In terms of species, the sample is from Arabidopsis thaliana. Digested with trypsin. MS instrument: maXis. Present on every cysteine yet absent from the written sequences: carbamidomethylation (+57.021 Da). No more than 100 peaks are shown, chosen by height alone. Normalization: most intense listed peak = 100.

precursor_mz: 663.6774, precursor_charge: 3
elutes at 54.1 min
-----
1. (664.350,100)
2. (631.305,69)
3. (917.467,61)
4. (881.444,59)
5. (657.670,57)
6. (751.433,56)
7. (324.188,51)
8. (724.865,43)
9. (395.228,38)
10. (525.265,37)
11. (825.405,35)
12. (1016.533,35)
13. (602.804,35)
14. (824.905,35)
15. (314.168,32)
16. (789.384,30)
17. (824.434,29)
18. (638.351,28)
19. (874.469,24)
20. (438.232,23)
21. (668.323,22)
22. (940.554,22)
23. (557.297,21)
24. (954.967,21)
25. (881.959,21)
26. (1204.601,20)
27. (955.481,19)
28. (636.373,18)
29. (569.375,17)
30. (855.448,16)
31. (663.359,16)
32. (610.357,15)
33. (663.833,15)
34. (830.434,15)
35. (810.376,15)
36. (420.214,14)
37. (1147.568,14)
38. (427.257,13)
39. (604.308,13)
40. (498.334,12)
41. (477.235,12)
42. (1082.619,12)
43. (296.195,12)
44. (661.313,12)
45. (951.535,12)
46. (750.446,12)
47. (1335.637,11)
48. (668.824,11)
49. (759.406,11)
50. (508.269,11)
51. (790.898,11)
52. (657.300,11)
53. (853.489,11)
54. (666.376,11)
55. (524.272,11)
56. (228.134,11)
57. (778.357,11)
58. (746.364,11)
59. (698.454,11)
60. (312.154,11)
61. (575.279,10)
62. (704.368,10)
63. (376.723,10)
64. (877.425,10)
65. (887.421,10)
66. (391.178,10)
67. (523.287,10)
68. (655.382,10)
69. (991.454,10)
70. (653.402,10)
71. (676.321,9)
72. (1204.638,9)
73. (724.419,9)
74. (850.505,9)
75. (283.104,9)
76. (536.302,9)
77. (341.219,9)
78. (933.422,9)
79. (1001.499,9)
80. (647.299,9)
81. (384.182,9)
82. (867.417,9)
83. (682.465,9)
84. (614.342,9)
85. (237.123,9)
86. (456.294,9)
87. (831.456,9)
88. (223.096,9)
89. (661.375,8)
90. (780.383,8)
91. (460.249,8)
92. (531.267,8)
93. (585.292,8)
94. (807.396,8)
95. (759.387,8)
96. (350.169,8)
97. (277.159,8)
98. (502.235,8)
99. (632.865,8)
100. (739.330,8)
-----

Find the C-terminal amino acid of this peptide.
It is lysine (K).

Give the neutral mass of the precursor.
It is 1988.010 Da, since (m/z − 1.00728) × 3 gives that value.

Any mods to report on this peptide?
No, there is none to report.

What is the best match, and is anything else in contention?
QVLAELMGMVSAKPNASDK
Estimated probability: 0.99

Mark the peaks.
228.134 = b2, 324.188 = b3-NH3, 341.219 = b3, 395.228 = b4-NH3, 420.214 = y4, 427.257 = int. LAEL, 523.287 = b5-H2O, 524.272 = b5-NH3, 602.804 = y12++, 631.305 = y6, 636.373 = b6-H2O, 657.670 = parent-H2O+++, 668.323 = y13++, 668.824 = y13++ isotope, 724.865 = y14++, 759.406 = y7, 780.383 = y15-H2O++, 789.384 = y15++, 824.434 = b8-H2O, 824.905 = y16++, 825.405 = y16++ isotope, 830.434 = y8, 855.448 = b17-H2O++, 881.444 = y17++, 917.467 = y9, 955.481 = b9-H2O, 1016.533 = y10, 1147.568 = y11, 1204.601 = y12, 1335.637 = y13

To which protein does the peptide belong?
Tetratricopeptide SHNi-TPR domain-containing protein (At4g37210, A0A654FW96), residues 388 to 406 (not unique: other genes encoding it, 2).

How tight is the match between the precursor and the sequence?
Against the calculated m/z of 663.6763, the error is +1.7 ppm.